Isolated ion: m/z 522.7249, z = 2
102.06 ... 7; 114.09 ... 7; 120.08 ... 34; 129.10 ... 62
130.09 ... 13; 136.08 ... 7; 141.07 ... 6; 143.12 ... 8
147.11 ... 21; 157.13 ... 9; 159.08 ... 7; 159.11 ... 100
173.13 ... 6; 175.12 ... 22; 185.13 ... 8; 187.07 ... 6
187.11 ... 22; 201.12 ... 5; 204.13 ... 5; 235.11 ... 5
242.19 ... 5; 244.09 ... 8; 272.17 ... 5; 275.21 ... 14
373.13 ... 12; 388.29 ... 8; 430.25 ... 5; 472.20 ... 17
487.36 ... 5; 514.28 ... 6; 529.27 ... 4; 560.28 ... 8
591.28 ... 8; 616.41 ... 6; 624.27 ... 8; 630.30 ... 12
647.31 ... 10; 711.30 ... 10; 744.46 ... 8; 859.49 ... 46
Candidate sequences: {"ADFSGM[+15.9949]SSAR": 0.90}
Modified residues: oxidation on M6
Monoisotopic mass: 1043.4342 Da
Precursor mass error: +1.0 ppm
Explained intensity: 19%
Protein match: Serpin B10 (SERPINB10, P48595)
Order not fixed by the main ion series: A1-D2, G5-A9
Assignments: 120.08 is imm. F | 159.08 is a2 | 175.12 is y1 | 187.07 is b2 | 560.28 is y6-CH4SO | 624.27 is y6 | 647.31 is y7-CH4SO | 711.30 is y7

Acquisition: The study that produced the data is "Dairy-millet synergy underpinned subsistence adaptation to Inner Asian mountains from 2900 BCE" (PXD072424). Sample origin: Homo sapiens. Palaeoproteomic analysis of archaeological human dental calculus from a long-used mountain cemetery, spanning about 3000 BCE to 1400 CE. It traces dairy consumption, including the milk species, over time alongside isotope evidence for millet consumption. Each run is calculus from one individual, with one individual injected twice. Experimental condition: material: dental calculus; extract: EDTA demineralization, FASP tryptic digest. Protease: trypsin. The spectra were recorded on Q Exactive HF.